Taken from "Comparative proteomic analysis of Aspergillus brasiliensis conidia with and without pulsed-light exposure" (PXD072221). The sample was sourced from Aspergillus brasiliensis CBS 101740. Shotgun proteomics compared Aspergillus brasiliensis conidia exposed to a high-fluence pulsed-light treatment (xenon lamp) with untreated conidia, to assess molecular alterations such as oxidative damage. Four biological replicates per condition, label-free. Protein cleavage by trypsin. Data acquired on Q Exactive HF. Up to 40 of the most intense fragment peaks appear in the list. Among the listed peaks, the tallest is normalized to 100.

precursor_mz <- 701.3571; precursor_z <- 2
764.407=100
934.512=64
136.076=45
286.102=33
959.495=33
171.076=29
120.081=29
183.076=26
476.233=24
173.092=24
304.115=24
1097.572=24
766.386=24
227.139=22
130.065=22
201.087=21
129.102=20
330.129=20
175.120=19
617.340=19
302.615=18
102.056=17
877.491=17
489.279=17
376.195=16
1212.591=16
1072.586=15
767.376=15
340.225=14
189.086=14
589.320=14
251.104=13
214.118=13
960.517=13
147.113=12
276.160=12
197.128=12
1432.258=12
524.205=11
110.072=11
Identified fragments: [(959.50, "y(8)"), (183.08, "b(2)-H2O"), (476.23, "y(4)"), (173.09, "a(2)"), (201.09, "b(2)"), (129.10, "y(1)-H2O"), (330.13, "b(3)"), (102.06, "a(1)"), (1072.59, "y(9)"), (589.32, "y(5)"), (147.11, "y(1)")]
Hits:
#1 EAEIEQIIAEEK (firm)
Intensity explained: 25%; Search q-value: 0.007; Order taken from the database: E1-A2, E5-I7, A9-E11